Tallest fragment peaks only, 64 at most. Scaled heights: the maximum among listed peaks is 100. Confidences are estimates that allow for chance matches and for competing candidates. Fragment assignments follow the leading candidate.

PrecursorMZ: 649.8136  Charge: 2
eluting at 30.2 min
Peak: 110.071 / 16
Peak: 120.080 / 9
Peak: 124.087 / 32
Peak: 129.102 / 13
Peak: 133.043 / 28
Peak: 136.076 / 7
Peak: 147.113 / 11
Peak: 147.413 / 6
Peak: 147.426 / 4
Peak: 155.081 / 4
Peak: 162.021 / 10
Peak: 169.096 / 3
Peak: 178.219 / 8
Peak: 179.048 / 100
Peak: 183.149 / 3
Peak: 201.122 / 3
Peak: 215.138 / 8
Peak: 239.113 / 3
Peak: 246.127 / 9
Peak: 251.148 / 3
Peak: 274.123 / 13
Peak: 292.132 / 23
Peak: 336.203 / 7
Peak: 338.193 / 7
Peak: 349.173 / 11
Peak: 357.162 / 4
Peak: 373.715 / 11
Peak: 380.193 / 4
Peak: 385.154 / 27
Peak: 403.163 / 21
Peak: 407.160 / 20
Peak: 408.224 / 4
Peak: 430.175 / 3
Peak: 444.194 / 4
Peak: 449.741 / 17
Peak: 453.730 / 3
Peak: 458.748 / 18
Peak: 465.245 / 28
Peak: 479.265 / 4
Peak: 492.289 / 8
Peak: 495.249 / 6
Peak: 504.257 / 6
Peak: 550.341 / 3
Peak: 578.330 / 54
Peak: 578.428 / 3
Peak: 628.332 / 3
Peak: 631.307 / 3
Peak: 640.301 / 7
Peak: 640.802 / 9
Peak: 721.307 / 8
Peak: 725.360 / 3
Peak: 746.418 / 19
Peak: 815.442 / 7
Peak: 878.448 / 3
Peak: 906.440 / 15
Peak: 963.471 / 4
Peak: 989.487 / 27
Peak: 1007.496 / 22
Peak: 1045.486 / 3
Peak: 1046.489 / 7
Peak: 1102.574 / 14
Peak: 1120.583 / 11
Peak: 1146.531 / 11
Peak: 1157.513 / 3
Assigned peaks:
y1	179.048
y2	292.132
y6	721.307
b3	336.203
b4	465.245
b5	578.330
b6(2+)	338.193
b7	746.418
b7(2+)	373.715
b8	906.440
b8(2+)	453.730
b9	1007.496
b9(2+)	504.257
b10	1120.583
y2-18	274.123
b9-18	989.487
b9-18(2+)	495.249
b10-18	1102.574
a5	550.341
a8	878.448
prec-18(2+)	640.802
internal PA	169.096
internal TL	215.138
internal HEL	380.193
internal PAC[Carbamidomethyl]T	430.175
internal VHEL	479.265
imm. H	110.071
imm. C(cam)	133.043
Proposed peptide: VVHELPAC[Carbamidomethyl]TLC[Carbamidomethyl]
Chance of being right: 0.99
Modified residues: carbamidomethylation on C8 and carbamidomethylation on C11; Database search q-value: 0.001; Observed mass: 1297.613 Da; Specificity: one end was not made by the enzyme

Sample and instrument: Experimental condition: run type: standard; material: synthetic tryptic peptide pool. The fragmentation method was HCD, and the measurements were made on Orbitrap Fusion ETD. Material: synthetic peptides.